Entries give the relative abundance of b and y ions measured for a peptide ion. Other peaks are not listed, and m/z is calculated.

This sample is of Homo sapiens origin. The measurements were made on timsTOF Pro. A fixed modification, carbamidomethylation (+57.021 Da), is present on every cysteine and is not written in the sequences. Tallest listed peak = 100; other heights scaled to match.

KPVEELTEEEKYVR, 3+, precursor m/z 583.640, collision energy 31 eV
(810.909, 100) (y13(2+))
(274.187, 85) (y2)
(437.251, 64) (y3)
(823.431, 62) (y6)
(738.367, 61) (b12(2+))
(565.346, 58) (y4)
(583.309, 53) (b5)
(712.849, 53) (y11(2+))
(694.388, 48) (y5)
(583.806, 46) (y9(2+))
(762.383, 44) (y12(2+))
(952.473, 44) (y7)
(797.440, 42) (b7)
(1053.521, 41) (y8)
(454.266, 38) (b4)
(926.483, 35) (b8)
(325.223, 30) (b3)
(528.266, 28) (b9(2+))
(527.264, 25) (y8(2+))
(696.393, 22) (b6)
(1055.526, 12) (b9)
(1295.648, 10) (y10)
(1424.690, 10) (y11)

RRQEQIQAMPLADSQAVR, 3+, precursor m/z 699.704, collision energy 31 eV
(700.372, 100) (y13(2+))
(571.298, 8) (b9(2+))
(560.315, 7) (y5)
(769.399, 6) (b13(2+))
(285.659, 5) (b4(2+))
(956.516, 4) (y9)
(470.260, 4) (b7(2+))
(478.762, 4) (y9(2+))
(746.379, 3) (y7)
(313.210, 2) (b2)
(505.778, 2) (b8(2+))
(406.230, 2) (b6(2+))
(711.885, 2) (b12(2+))
(544.282, 2) (y10(2+))
(675.342, 2) (y6)
(912.463, 2) (b16(2+))
(971.002, 2) (y17(2+))
(570.311, 2) (b4)
(676.367, 2) (b11(2+))
(619.825, 2) (b10(2+))
(876.944, 2) (b15(2+))
(1087.556, 1) (y10)
(812.915, 1) (b14(2+))
(1141.589, 1) (b9)
(859.463, 1) (y8)
(811.453, 1) (b6)
(1158.594, 1) (y11)
(274.187, 1) (y2)
(1010.549, 1) (b8)
(828.922, 1) (y15(2+))
(349.688, 1) (b5(2+))
(473.283, 1) (y4)
(698.369, 1) (b5)
(961.997, 1) (b17(2+))
(764.401, 1) (y14(2+))

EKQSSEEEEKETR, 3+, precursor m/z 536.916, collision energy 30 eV
(667.291, 100) (b11(2+))
(791.389, 100) (y6)
(525.241, 89) (y8(2+))
(345.159, 67) (b6(2+))
(568.757, 66) (y9(2+))
(676.302, 62) (y11(2+))
(533.304, 59) (y4)
(612.273, 59) (y10(2+))
(405.209, 57) (y3)
(460.720, 56) (y7(2+))
(473.235, 54) (b4)
(920.432, 38) (y7)
(689.310, 35) (b6)
(276.167, 34) (y2)
(740.350, 30) (y12(2+))
(1223.539, 25) (y10)
(1136.507, 15) (y9)
(662.347, 14) (y5)
(386.203, 13) (b3)
(1049.475, 13) (y8)

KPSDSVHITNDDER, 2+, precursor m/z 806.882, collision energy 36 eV
(1185.549, 100) (y10)
(648.258, 72) (y5)
(999.449, 72) (y8)
(419.188, 66) (y3)
(1309.602, 63) (b12)
(749.306, 51) (y6)
(614.314, 45) (b6)
(1098.517, 41) (y9)
(751.373, 37) (b7)
(1387.608, 32) (y12)
(864.457, 28) (b8)
(428.214, 16) (b4)
(304.162, 13) (y2)
(862.390, 13) (y7)

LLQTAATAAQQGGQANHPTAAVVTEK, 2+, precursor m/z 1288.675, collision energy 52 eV
(377.203, 100) (y3)
(646.377, 86) (y6)
(527.319, 80) (b5)
(699.404, 63) (b7)
(841.478, 63) (b9)
(575.340, 61) (y5)
(770.441, 58) (b8)
(476.271, 49) (y4)
(818.462, 44) (y8)
(1097.595, 39) (b11)
(717.414, 38) (y7)
(1422.734, 38) (y14)
(969.536, 37) (b10)
(1661.835, 34) (b17)
(915.515, 31) (y9)
(1052.573, 31) (y10)
(598.356, 30) (b6)
(1166.616, 30) (y11)
(1339.696, 28) (b14)
(1365.712, 15) (y13)

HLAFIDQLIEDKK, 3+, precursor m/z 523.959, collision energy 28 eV
(632.361, 100) (y5)
(251.150, 85) (b2)
(275.208, 85) (y2)
(519.277, 49) (y4)
(469.256, 45) (b4)
(938.509, 41) (b8)
(582.340, 36) (b5)
(697.367, 20) (b6)
(322.187, 19) (b3)
(413.216, 10) (b7(2+))
(660.364, 10) (y11(2+))
(825.425, 10) (b7)

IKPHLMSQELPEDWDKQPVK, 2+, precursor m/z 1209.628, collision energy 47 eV
(720.423, 100) (b6)
(476.298, 97) (b4)
(589.382, 97) (b5)
(343.234, 93) (y3)
(807.455, 90) (b7)
(900.494, 90) (y7)
(471.293, 83) (y4)
(599.388, 62) (y5)
(1064.556, 53) (b9)
(1015.521, 43) (y8)
(1241.616, 17) (y10)

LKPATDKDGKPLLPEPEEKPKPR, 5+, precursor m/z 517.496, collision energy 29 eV
(490.780, 100) (y8(2+))
(497.319, 96) (y4)
(754.457, 60) (y6)
(625.414, 57) (y5)
(272.172, 52) (y2)
(603.828, 51) (y10(2+))
(980.552, 47) (y8)
(442.253, 44) (y7(2+))
(1206.648, 43) (y10)
(527.798, 38) (b10(2+))
(555.301, 37) (y9(2+))
(765.438, 31) (y13(2+))
(754.446, 27) (b7)
(660.370, 25) (y11(2+))
(626.351, 23) (b6)
(926.494, 19) (b9)
(883.500, 6) (y7)
(1109.595, 6) (y9)

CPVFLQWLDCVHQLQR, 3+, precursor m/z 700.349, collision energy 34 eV
(745.370, 100) (b6)
(681.379, 98) (y5)
(842.392, 95) (b13(2+))
(357.159, 87) (b3)
(871.943, 82) (y13(2+))
(798.409, 78) (y12(2+))
(544.320, 73) (y4)
(470.743, 69) (y7(2+))
(584.798, 69) (y9(2+))
(528.256, 67) (y8(2+))
(390.727, 60) (y6(2+))
(677.838, 58) (y10(2+))
(504.228, 50) (b4)
(258.091, 50) (b2)
(741.867, 47) (y11(2+))
(940.478, 47) (y7)
(341.193, 42) (y5(2+))
(303.178, 40) (y2)
(1055.505, 37) (y8)
(931.449, 36) (b7)
(780.448, 34) (y6)
(778.363, 32) (b12(2+))
(970.004, 31) (y15(2+))
(416.262, 25) (y3)
(617.312, 24) (b5)
(962.964, 9) (b15(2+))
(1168.589, 9) (y9)

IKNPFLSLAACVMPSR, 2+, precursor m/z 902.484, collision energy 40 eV
(242.186, 100) (b2)
(356.229, 54) (b3)
(891.418, 45) (y8)
(359.204, 42) (y3)
(453.282, 42) (b4)
(589.313, 36) (y5)
(713.434, 33) (b6)
(1091.534, 30) (y10)
(1055.625, 24) (b10)
(800.466, 22) (b7)
(749.343, 21) (y6)
(820.380, 19) (y7)
(490.244, 19) (y4)
(984.588, 10) (b9)
(913.551, 9) (b8)
(1004.502, 9) (y9)
(600.350, 8) (b5)
(1204.618, 8) (y11)

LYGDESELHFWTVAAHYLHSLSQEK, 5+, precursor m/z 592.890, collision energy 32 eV
(449.203, 100) (b4)
(552.788, 96) (y9(2+))
(276.155, 93) (y2)
(958.986, 82) (y16(2+))
(491.246, 77) (y4)
(860.404, 75) (b15(2+))
(404.214, 70) (y3)
(692.354, 69) (y12(2+))
(621.317, 67) (y10(2+))
(885.452, 67) (y15(2+))
(414.714, 66) (y7(2+))
(604.330, 66) (y5)
(691.362, 64) (y6)
(1084.058, 64) (y18(2+))
(741.889, 63) (y13(2+))
(1027.516, 63) (y17(2+))
(941.505, 58) (y8)
(792.412, 56) (y14(2+))
(596.269, 44) (b10(2+))
(828.421, 36) (y7)
(277.155, 32) (b2)
(656.836, 29) (y11(2+))
(1104.568, 15) (y9)
(1383.702, 15) (y12)

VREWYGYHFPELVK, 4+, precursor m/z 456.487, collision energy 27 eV
(435.248, 100) (y7(2+))
(488.308, 84) (y4)
(571.299, 79) (b4)
(626.822, 77) (y10(2+))
(286.153, 62) (b4(2+))
(385.219, 58) (b3)
(546.257, 48) (b8(2+))
(256.177, 44) (b2)
(359.265, 41) (y3)
(545.290, 41) (y9(2+))
(732.429, 40) (y6)
(869.488, 36) (y7)
(954.447, 34) (b7)
(246.181, 32) (y2)
(734.362, 30) (b5)
(585.361, 12) (y5)
(791.383, 12) (b6)

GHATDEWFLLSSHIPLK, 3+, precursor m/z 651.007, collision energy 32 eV
(797.321, 100) (b7)
(611.242, 66) (b6)
(266.125, 60) (b3)
(781.457, 58) (y7)
(472.698, 57) (b8(2+))
(1007.625, 52) (y9)
(260.197, 43) (y2)
(585.783, 42) (b10(2+))
(894.541, 42) (y8)
(367.172, 39) (b4)
(399.164, 38) (b7(2+))
(529.241, 35) (b9(2+))
(629.299, 31) (b11(2+))
(391.232, 30) (y7(2+))
(447.774, 30) (y8(2+))
(944.390, 28) (b8)
(694.425, 27) (y6)
(797.886, 26) (b14(2+))
(482.199, 25) (b5)
(792.925, 25) (y13(2+))
(1057.474, 23) (b9)
(741.344, 19) (b13(2+))
(1154.693, 19) (y10)
(670.890, 17) (y11(2+))
(504.316, 16) (y9(2+))
(470.334, 16) (y4)
(878.967, 14) (y15(2+))
(607.393, 14) (y5)
(1170.558, 9) (b10)
(195.088, 7) (b2)
(357.250, 7) (y3)
(577.850, 6) (y10(2+))